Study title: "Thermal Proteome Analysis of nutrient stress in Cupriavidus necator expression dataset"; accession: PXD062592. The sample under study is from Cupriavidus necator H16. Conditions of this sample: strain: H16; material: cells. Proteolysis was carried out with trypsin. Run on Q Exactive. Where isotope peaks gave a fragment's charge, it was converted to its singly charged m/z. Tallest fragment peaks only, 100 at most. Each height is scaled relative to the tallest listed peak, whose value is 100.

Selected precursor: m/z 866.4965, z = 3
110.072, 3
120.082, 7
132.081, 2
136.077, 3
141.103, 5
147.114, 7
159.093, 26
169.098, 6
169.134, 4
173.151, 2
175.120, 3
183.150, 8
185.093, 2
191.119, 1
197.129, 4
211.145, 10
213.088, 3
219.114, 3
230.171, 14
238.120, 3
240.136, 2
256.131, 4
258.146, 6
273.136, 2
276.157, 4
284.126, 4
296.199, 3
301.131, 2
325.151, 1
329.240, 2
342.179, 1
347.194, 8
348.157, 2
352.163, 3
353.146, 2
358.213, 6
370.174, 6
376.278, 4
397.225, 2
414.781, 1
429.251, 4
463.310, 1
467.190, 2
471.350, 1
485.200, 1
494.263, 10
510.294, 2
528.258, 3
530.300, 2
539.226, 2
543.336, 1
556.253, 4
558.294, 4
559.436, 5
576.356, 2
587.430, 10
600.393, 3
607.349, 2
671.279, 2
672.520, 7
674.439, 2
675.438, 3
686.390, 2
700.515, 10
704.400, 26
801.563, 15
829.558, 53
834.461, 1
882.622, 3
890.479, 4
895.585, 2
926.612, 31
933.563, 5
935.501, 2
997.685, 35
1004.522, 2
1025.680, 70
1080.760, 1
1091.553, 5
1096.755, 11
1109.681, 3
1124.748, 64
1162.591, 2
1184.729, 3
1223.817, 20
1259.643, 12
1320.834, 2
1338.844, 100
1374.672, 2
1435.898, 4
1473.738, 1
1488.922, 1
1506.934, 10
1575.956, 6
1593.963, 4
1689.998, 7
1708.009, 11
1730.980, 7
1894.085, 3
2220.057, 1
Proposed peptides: not identified